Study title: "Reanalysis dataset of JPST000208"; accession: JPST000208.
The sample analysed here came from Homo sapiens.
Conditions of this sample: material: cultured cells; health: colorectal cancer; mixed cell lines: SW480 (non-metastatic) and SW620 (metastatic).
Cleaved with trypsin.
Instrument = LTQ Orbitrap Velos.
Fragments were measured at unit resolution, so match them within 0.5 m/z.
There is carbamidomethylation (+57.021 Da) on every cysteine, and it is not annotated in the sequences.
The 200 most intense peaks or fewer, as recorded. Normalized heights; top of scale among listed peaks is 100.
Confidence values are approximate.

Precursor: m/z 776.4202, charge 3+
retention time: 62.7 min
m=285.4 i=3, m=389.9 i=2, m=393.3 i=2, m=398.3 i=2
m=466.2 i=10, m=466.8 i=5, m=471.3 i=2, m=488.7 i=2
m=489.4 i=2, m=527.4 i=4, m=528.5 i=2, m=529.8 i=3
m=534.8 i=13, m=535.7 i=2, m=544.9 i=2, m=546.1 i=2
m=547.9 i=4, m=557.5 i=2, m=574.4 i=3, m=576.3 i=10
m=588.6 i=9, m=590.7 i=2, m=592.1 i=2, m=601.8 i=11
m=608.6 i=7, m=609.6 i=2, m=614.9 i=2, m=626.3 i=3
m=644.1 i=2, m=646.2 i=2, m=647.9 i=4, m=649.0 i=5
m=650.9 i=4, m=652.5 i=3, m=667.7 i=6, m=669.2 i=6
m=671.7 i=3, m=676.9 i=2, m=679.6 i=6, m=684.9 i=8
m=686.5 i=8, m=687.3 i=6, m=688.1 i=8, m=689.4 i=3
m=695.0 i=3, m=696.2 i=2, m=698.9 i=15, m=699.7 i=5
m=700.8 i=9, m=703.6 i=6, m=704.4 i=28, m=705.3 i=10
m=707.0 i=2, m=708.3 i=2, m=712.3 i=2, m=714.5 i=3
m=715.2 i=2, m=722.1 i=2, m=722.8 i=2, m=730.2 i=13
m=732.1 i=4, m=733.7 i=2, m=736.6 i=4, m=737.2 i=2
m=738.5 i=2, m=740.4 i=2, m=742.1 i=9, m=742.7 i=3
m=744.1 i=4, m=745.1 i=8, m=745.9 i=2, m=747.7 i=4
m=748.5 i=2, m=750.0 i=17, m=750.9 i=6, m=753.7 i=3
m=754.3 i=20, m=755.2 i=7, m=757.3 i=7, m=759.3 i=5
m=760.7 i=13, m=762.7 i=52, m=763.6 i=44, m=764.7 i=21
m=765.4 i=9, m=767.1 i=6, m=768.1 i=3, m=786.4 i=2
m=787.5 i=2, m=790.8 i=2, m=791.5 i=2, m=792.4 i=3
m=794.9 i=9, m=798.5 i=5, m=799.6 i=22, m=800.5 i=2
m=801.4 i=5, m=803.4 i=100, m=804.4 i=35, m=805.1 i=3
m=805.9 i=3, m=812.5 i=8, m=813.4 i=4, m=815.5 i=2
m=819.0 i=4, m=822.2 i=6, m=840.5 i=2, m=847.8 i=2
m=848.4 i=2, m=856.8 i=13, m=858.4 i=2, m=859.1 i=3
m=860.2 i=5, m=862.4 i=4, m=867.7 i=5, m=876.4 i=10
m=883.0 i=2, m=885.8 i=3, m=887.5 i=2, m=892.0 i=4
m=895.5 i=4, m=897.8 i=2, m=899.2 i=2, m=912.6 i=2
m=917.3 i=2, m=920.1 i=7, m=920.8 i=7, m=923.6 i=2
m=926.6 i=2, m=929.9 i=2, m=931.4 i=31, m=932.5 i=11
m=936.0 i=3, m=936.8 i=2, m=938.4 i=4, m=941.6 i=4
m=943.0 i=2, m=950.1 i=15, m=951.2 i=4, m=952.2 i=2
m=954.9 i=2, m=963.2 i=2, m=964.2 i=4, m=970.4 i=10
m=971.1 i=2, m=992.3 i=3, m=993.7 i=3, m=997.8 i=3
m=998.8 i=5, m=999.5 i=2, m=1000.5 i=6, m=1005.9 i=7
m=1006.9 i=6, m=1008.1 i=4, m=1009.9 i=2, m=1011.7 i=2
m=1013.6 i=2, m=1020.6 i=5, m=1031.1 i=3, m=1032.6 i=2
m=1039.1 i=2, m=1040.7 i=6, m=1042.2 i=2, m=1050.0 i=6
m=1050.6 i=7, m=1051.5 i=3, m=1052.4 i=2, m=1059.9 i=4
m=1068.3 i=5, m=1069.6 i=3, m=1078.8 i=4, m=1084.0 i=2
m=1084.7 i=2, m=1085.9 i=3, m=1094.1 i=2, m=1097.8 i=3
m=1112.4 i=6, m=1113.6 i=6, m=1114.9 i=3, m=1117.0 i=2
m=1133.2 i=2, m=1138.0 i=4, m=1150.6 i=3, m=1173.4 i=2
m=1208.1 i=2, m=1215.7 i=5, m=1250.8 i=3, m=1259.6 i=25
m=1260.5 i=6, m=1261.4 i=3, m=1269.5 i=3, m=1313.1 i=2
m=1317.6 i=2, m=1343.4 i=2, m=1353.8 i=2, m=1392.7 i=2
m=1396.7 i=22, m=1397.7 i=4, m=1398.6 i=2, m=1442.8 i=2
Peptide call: NNSLWDRLIFHKVQSSLGGR
Match probability: 99%
Mods: none; Monoisotopic mass: 2326.2294 Da; Precursor error: +4.0 ppm; Matched intensity: 40%; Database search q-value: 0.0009; Protein's organism: Homo sapiens; Observed mass: 2326.239 Da; Order taken from the database: N1-L4, R7-I9, S15-R20
Peak labels: {"466.2": "y9(2+) or b11(3+)", "534.8": "y10(2+)", "576.3": "y6", "698.9": "b11(2+)", "704.4": "y7", "705.3": "y7 M+1", "730.2": "b6", "754.3": "b12-17(2+) or b12-18(2+)", "762.7": "b12(2+)", "799.6": "y14(2+)", "803.4": "y8", "804.4": "y8 M+1", "812.5": "b13(2+)", "856.8": "y15(2+)", "876.4": "b14(2+)", "931.4": "y9", "932.5": "y9 M+1", "950.1": "y16(2+)", "1215.7": "y11", "1259.6": "b10", "1260.5": "b10 M+1", "1396.7": "b11", "1397.7": "b11 M+1"}